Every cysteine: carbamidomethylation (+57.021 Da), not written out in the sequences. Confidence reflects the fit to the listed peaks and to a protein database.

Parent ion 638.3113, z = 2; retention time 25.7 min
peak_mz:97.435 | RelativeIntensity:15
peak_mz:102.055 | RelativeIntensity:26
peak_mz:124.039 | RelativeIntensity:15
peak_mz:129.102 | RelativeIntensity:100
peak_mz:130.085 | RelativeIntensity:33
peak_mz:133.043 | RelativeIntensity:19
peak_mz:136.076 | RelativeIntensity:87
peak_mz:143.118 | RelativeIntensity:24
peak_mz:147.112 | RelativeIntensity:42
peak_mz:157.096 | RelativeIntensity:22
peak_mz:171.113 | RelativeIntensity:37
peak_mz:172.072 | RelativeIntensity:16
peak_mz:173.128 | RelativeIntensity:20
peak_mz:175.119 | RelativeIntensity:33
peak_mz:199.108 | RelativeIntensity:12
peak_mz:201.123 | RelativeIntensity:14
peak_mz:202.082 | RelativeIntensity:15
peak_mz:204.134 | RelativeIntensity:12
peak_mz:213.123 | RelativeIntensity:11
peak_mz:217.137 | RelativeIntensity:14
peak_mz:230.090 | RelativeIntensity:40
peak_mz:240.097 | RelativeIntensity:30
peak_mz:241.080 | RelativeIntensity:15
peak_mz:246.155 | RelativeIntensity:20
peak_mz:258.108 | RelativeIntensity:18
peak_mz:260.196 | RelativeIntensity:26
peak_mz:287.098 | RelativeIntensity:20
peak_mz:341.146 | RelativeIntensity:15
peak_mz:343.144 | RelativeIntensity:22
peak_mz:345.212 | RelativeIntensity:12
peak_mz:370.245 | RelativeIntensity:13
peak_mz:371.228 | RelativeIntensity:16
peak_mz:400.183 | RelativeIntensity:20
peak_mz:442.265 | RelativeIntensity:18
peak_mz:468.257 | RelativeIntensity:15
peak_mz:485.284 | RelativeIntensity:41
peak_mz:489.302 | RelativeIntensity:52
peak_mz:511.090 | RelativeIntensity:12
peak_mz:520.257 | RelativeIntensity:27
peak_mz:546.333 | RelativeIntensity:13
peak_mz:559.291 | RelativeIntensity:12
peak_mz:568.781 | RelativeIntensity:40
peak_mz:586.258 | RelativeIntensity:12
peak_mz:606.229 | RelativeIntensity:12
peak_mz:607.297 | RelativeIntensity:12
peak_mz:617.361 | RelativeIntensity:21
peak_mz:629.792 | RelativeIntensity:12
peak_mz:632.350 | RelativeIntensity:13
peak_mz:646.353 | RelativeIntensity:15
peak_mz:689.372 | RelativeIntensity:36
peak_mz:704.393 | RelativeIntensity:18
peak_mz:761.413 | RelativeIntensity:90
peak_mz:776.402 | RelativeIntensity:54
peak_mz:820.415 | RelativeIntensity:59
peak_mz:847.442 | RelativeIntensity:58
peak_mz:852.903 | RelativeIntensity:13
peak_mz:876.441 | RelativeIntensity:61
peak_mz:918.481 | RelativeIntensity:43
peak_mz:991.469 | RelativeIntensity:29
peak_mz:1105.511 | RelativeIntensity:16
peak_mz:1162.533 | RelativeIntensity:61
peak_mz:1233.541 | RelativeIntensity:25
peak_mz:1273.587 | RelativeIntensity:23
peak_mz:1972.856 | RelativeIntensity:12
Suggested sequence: IGNDDGSQTQLK, 99%
Calculated monoisotopic mass: 1274.6103 Da | Precursor mass error: -1.7 ppm | From protein: Uncharacterized protein (LOC112290244, A0A2K1JLG2) | Protein positions: 111-122
Peak annotations: [(129.10, "y1-H2O"), (130.09, "y1-NH3"), (143.12, "a2"), (147.11, "y1"), (171.11, "b2"), (260.20, "y2"), (287.10, "int. GND"), (370.25, "y3-H2O"), (371.23, "y3-NH3"), (400.18, "b4"), (489.30, "y4"), (617.36, "y5"), (629.79, "parent-NH3++"), (704.39, "y6"), (761.41, "y7"), (876.44, "y8"), (991.47, "y9"), (1105.51, "y10"), (1162.53, "y11")]

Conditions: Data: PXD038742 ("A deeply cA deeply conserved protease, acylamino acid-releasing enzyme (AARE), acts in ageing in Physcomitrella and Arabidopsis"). The sample was digested using trypsin. Instrument | Q Exactive.